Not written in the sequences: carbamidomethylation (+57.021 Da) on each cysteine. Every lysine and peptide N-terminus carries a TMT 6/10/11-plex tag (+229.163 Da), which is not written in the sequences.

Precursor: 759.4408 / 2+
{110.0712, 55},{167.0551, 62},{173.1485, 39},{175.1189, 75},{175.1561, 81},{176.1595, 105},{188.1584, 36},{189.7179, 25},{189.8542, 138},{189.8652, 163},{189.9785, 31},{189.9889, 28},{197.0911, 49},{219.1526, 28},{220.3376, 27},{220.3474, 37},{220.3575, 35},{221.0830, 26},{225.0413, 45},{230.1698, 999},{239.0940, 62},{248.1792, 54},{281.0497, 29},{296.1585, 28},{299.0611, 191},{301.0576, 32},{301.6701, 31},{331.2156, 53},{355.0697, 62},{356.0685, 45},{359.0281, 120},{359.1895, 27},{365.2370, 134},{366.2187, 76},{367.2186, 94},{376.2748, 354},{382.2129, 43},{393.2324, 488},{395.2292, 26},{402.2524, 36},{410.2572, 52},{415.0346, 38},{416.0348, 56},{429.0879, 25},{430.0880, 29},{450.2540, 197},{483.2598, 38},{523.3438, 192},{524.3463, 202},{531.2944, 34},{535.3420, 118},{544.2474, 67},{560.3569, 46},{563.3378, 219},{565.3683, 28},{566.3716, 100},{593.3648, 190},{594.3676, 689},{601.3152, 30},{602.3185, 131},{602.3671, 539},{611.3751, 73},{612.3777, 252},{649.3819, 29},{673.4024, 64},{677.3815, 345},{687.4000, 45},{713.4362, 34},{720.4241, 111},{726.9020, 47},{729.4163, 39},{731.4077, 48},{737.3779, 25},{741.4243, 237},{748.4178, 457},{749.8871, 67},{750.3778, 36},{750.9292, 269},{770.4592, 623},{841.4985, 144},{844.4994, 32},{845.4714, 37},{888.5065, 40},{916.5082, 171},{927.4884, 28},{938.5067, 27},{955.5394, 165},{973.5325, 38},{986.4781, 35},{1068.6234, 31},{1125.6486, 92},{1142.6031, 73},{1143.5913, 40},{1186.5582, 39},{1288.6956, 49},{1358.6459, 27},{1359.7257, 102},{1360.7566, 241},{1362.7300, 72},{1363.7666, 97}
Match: YGINAPAPEK, 99%
Modifications: only the fixed ones; Elemental formula: C64[13C]8H114N14[15N]2O19; Precursor error: +1.0 ppm
Peaks accounted for:
whole tag	230.1698
a1	365.2370
y1	376.2748
b1	393.2324
b2	450.2540
a3	535.3420
b3	563.3378
y3	602.3671
a4	649.3819
y4	673.4024
b4	677.3815
a5	720.4241
b5	748.4178
p-NH3++	750.9292
y5	770.4592
y6	841.4985
b6	845.4714
a7	888.5065
b7	916.5082
y7-NH3	938.5067
y7	955.5394
y8	1068.6234
y9	1125.6486
b9	1142.6031

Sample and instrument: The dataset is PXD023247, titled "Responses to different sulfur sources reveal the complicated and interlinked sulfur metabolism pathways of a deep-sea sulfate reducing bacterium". Species: Oceanidesulfovibrio marinus. The sample: run type: fraction series; strain: CS1; material: cells. Protein digestion was performed with trypsin. Which instrument and fragmentation? Q Exactive Plus and HCD.